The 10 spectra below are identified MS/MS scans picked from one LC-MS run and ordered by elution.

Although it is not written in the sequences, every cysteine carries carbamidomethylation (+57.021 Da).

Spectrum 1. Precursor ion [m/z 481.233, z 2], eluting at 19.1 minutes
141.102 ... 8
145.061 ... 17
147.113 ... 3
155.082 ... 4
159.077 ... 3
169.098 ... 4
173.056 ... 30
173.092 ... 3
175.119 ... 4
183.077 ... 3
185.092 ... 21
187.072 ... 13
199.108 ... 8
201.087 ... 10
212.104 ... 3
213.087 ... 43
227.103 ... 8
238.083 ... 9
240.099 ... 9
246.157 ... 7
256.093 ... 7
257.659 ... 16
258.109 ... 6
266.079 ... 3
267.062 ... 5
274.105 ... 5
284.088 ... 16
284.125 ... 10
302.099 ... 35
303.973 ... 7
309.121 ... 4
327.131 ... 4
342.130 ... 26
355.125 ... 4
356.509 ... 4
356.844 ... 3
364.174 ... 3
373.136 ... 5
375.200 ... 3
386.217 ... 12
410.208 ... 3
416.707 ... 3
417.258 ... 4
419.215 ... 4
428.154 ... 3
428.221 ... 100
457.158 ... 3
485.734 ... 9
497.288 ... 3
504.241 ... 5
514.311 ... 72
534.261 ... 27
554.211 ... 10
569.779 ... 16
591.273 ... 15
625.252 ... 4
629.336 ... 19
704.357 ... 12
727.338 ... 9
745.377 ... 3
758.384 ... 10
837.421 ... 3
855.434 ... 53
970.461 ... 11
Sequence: EQLSEEAR, probability 90%
Calculated monoisotopic mass: 960.4512 Da
Explained intensity: 8%
Bond coverage: 7 of 7
Annotated peaks: y1+ at 175.119, y2+ at 246.157, y3+ at 375.200, y4+ at 504.241, y5+ at 591.273, y6+ at 704.357, y7++ at 416.707, b2+ at 258.109, b2-H2O+ at 240.099

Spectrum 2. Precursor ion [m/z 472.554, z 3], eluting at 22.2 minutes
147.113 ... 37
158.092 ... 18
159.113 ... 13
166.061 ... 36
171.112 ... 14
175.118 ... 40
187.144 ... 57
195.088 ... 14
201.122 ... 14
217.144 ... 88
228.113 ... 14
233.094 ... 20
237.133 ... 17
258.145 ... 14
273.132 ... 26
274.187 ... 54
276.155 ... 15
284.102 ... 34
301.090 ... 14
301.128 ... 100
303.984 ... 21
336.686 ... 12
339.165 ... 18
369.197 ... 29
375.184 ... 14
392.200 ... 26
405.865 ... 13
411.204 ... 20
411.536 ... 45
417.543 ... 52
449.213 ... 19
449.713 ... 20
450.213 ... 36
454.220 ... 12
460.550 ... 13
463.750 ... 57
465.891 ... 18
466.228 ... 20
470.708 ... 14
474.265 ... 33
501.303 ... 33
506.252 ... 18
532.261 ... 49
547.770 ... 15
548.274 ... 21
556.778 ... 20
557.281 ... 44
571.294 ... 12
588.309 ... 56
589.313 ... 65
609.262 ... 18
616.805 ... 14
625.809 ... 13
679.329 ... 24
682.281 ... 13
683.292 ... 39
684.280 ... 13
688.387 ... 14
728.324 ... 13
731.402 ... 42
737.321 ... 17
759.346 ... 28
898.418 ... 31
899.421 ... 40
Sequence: VHEQDQFYGHR, probability 90%
Calculated monoisotopic mass: 1414.6378 Da
Explained intensity: 12%
Bond coverage: 6 of 10
Annotated peaks: y1+ at 175.118, y3+ at 369.197, y4+ at 532.261, y5+ at 679.329, b2+ at 237.133, b5+ at 609.262, b6+ at 737.321, y1-NH3+ at 158.092

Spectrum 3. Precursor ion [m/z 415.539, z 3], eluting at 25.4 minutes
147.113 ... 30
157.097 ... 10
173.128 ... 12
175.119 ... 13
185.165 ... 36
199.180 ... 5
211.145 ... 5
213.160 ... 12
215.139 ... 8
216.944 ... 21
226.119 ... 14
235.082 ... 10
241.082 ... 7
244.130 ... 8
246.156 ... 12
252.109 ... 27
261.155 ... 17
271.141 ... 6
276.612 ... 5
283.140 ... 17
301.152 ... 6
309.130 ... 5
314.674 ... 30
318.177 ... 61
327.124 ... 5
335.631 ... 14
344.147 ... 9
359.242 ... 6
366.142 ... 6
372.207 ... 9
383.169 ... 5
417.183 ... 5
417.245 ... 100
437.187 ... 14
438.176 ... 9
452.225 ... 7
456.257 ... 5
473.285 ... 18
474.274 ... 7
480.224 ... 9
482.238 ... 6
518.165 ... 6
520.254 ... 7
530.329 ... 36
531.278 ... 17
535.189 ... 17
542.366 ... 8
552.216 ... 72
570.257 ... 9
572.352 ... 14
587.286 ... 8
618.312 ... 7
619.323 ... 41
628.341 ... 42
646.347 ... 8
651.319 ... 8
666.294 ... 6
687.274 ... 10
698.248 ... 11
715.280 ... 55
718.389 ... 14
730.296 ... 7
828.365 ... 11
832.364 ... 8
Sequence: NHGQDYLVGNK, probability 99%
Calculated monoisotopic mass: 1243.5945 Da
Explained intensity: 54%
Bond coverage: 9 of 10
Annotated peaks: y1+ at 147.113, y2+ at 261.155, y3+ at 318.177, y4+ at 417.245, y5+ at 530.329, b2+ at 252.109, b3+ at 309.130, b4+ at 437.187, b5+ at 552.216, b5++ at 276.612, b6+ at 715.280, b7+ at 828.365, y2-NH3+ at 244.130, y3-NH3+ at 301.152, b2-NH3+ at 235.082, b5-NH3+ at 535.189, b6-NH3+ at 698.248, internal-VG at 157.097, internal-LV-CO at 185.165, internal-LV at 213.160, internal-VGN at 271.141, internal-HGQD at 438.176

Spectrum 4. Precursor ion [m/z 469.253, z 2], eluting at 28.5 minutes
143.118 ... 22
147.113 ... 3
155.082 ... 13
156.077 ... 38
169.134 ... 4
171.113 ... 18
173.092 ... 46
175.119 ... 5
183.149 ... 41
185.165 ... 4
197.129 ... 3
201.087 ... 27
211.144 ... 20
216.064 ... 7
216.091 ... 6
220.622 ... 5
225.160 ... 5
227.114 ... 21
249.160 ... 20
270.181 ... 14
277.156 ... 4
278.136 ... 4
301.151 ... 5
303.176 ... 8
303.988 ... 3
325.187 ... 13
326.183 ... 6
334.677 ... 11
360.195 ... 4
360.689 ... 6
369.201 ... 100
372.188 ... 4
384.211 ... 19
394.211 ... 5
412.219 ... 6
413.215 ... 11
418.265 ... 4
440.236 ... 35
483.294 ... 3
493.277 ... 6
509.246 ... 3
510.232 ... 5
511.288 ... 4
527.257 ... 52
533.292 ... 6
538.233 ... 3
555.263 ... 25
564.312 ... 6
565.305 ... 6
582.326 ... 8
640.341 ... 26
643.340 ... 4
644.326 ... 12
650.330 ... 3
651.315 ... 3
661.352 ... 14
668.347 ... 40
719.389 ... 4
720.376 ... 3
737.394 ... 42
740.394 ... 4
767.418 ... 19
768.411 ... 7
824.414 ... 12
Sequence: LYQDGTLK, probability 90%
Calculated monoisotopic mass: 936.4916 Da
Explained intensity: 9%
Bond coverage: 5 of 7
Annotated peaks: y1+ at 147.113, y4+ at 418.265, y5+ at 533.292, y6+ at 661.352, y7+ at 824.414, b2+ at 277.156, y6-H2O+ at 643.340, y6-NH3+ at 644.326, a2+ at 249.160
Probable co-eluting peptide: AEPLNSVAH, 2+, precursor 469.24. Ions: y1+ at 156.077, b2+ at 201.087, y2+ at 227.114, y3+ at 326.183, y4+ at 413.215, y5+ at 527.257, y6+ at 640.341, y7+ at 737.394

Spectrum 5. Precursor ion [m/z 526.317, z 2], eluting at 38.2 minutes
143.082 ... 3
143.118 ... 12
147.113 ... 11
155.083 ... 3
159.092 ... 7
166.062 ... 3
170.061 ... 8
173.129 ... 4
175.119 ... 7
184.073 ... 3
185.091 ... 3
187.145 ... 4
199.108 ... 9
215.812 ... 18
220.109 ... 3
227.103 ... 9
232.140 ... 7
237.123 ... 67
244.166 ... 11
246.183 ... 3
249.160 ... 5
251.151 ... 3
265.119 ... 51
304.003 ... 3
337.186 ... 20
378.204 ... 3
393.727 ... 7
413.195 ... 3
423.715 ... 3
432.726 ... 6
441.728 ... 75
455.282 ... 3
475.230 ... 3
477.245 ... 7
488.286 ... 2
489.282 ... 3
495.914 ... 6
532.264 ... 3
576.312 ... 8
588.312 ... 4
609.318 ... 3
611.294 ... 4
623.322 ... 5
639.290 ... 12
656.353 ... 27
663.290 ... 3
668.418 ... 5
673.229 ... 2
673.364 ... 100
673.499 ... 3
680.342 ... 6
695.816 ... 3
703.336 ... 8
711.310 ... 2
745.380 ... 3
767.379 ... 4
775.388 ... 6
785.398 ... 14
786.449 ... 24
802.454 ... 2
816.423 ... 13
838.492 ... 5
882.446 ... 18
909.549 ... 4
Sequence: AAAGLGIHTIK, probability 90%
Calculated monoisotopic mass: 1050.6186 Da
Explained intensity: 4%
Bond coverage: 3 of 10
Annotated peaks: y1+ at 147.113, y6+ at 668.418, y9+ at 909.549, y9++ at 455.282, b2+ at 143.082
Probable co-eluting peptide: TYLPSQVSR, 2+, precursor 525.78. Ions: y1+ at 175.119, b2+ at 265.119, b3+ at 378.204, y4+ at 489.282, y5+ at 576.312, y6+ at 673.364, y7+ at 786.449

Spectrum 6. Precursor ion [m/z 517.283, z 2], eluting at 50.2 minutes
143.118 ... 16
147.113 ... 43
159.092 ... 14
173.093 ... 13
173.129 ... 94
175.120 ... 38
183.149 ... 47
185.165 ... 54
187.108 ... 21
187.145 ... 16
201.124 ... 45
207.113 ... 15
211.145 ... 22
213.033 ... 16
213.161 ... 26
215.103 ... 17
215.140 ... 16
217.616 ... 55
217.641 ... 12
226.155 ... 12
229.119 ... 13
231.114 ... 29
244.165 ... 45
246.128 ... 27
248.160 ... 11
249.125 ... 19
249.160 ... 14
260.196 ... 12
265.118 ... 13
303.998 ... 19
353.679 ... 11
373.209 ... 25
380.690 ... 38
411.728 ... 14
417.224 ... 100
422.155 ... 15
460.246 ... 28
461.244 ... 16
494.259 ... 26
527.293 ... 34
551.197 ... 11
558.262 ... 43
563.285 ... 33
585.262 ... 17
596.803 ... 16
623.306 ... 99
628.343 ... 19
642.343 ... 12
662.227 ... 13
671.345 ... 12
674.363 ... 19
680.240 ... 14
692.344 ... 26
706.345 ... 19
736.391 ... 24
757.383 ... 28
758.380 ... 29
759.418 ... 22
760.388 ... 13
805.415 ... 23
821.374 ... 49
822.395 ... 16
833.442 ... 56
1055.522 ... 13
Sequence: SLPIYSPEK, probability 95%
Calculated monoisotopic mass: 1032.5492 Da
Explained intensity: 28%
Bond coverage: 5 of 8
Annotated peaks: y1+ at 147.113, y3+ at 373.209, y5+ at 623.306, y6+ at 736.391, y7+ at 833.442, y7++ at 417.224, b2+ at 201.124, a2+ at 173.129

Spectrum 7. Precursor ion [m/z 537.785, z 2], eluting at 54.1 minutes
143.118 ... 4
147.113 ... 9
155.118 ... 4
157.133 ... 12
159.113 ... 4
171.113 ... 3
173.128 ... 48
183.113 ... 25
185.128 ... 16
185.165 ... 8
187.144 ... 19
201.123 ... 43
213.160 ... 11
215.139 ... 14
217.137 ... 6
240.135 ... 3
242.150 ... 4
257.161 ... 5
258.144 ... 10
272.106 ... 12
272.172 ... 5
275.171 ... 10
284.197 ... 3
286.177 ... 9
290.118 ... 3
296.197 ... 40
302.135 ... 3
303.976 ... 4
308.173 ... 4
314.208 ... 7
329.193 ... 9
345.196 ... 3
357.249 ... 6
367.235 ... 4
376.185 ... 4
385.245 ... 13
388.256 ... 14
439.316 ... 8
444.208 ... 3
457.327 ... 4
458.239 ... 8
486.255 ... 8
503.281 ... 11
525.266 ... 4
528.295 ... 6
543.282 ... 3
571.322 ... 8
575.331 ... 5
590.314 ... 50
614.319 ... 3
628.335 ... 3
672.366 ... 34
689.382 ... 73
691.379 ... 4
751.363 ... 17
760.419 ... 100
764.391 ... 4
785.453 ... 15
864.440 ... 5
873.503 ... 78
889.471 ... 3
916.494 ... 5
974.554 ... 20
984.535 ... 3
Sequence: GTMITIEGPR, probability 90%
Calculated monoisotopic mass: 1073.5539 Da
Explained intensity: 11%
Bond coverage: 7 of 9
Annotated peaks: y2+ at 272.172, y3+ at 329.193, y4+ at 458.239, y5+ at 571.322, y6+ at 672.366, y7+ at 785.453, y8+ at 916.494, b3+ at 290.118, b3-H2O+ at 272.106

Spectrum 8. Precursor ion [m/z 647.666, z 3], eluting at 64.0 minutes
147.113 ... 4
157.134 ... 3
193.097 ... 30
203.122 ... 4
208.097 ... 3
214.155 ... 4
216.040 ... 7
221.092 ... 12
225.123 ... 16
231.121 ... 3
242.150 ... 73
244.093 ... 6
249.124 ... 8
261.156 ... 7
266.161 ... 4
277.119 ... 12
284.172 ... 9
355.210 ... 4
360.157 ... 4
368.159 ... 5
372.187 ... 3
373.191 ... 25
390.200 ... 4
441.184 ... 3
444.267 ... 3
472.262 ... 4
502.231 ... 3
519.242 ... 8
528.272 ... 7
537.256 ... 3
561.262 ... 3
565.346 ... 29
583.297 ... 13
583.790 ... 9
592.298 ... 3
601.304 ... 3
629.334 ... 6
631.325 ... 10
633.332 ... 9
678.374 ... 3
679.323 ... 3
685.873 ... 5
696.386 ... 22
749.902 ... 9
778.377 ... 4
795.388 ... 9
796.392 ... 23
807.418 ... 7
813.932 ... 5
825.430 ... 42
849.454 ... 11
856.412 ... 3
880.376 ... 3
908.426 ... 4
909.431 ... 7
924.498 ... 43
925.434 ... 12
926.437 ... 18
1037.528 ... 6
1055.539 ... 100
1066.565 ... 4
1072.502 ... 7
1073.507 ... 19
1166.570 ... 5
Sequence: DQAQQLAAAAEEREAALR, probability 90%
Calculated monoisotopic mass: 1939.9712 Da
Explained intensity: 6%
Bond coverage: 5 of 17
Annotated peaks: y12++ at 629.334, y13++ at 685.873, y14++ at 749.902, y15++ at 813.932, y16++ at 849.454, b2+ at 244.093
Probable co-eluting peptide: GYFEYIEENK, 2+, precursor 646.30. Ions: y1+ at 147.113, b2+ at 221.092, y2+ at 261.156, b3+ at 368.159, y3+ at 390.200, y4+ at 519.242, y6+ at 795.388

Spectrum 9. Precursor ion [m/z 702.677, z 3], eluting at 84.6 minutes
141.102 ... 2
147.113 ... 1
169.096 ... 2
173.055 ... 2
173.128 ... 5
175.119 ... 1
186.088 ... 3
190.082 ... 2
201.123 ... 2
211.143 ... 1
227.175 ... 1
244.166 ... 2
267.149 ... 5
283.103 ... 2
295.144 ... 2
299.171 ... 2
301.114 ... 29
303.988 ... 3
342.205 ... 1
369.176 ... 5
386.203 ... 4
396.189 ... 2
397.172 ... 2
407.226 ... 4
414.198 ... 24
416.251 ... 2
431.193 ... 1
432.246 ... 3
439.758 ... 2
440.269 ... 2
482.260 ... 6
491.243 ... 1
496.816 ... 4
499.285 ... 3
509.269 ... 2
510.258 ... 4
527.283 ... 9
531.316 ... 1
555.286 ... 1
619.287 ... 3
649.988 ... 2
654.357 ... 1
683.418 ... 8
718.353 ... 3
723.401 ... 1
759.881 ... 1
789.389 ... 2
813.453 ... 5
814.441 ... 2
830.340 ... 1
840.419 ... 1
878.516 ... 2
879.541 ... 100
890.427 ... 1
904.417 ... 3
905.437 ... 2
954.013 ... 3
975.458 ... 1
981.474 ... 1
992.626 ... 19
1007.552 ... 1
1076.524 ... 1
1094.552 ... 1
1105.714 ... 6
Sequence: ASPAFDYAEFEPHIVPSTK, probability 90%
Calculated monoisotopic mass: 2105.0106 Da
Explained intensity: 4%
Bond coverage: 7 of 18
Annotated peaks: y1+ at 147.113, y4+ at 432.246, y5+ at 531.316, y8+ at 878.516, y8++ at 439.758, y9+ at 1007.552, y15++ at 890.427, y17+++ at 649.988
Probable co-eluting peptide: DGQILPVPNVVVR, 2+, precursor 703.41. Ions: b2+ at 173.055, y1+ at 175.119, b3+ at 301.114, b4+ at 414.198, b5+ at 527.283, y6+ at 683.418, b7+ at 723.401, y8+ at 879.541, y9+ at 992.626, y10+ at 1105.714

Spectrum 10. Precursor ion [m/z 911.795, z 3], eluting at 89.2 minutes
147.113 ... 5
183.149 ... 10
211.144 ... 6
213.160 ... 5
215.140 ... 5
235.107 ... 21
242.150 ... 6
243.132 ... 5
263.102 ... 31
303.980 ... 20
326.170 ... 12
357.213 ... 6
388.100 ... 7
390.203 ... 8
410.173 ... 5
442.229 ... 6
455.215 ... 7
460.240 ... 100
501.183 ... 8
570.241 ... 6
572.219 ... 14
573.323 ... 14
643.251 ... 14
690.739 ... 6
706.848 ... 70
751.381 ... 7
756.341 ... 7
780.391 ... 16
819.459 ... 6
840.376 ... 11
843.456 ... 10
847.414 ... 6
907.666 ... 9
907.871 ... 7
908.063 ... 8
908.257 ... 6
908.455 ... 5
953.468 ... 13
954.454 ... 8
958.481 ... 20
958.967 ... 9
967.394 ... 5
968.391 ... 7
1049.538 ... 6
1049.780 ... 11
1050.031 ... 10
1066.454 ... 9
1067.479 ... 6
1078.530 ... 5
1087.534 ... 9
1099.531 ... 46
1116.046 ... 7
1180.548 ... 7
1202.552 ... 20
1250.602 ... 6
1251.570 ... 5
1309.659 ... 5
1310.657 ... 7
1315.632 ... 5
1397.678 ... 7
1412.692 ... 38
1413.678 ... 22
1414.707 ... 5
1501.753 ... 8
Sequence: EIFISDITQANPGIVTCLENHPHK, probability 90%
Calculated monoisotopic mass: 2732.3592 Da
Explained intensity: 8%
Bond coverage: 6 of 23
Annotated peaks: y1+ at 147.113, y13+ at 1501.753, y13++ at 751.381, y17++ at 958.481, y20++ at 1116.046, b2+ at 243.132, b3+ at 390.203, a2+ at 215.140

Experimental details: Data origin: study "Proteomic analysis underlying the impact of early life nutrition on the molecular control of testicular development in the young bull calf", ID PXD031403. Origin (species): Bos taurus. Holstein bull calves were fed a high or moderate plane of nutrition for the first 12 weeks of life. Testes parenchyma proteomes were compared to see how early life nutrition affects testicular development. Experimental condition: material: testes parenchyma. The sample was digested using trypsin. Setup: Q Exactive, HCD.